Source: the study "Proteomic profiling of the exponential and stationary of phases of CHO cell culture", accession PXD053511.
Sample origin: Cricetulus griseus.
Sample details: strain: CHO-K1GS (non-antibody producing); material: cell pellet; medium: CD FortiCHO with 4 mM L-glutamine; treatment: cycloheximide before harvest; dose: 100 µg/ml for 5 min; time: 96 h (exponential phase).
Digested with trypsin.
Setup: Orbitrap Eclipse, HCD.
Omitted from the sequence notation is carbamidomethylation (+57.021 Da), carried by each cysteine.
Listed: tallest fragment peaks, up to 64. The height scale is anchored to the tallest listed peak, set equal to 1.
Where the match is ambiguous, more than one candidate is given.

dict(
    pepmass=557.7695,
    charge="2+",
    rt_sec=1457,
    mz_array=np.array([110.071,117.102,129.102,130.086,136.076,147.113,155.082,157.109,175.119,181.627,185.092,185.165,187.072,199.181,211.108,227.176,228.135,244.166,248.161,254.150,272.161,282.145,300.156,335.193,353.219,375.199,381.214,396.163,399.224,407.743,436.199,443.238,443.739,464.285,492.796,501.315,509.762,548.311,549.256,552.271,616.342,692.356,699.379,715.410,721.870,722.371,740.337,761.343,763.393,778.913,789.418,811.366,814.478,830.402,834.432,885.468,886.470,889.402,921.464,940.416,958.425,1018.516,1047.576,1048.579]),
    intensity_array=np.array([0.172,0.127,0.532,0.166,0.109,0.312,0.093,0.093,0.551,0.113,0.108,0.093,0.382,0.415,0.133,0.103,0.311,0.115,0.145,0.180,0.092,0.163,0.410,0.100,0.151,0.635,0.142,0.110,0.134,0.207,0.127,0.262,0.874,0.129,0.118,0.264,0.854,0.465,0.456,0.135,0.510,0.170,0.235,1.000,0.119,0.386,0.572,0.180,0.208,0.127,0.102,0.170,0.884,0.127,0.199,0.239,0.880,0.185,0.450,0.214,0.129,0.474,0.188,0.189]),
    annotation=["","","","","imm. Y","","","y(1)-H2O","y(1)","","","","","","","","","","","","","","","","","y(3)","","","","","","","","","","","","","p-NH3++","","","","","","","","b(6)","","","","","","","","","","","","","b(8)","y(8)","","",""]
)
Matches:
* RFSYADAER (almost certain)
Modifications: none
Intensity explained: 15%
Looks chimeric with: EGIVVDRPTK, charge 2, m/z 557.32; its peaks: y(1) 147.113, b(2) 187.072, y(2) 248.161, b(3) 300.156, b(4) 399.224, y(4) 501.315, y(5) 616.342, y(6) 715.410, y(7) 814.478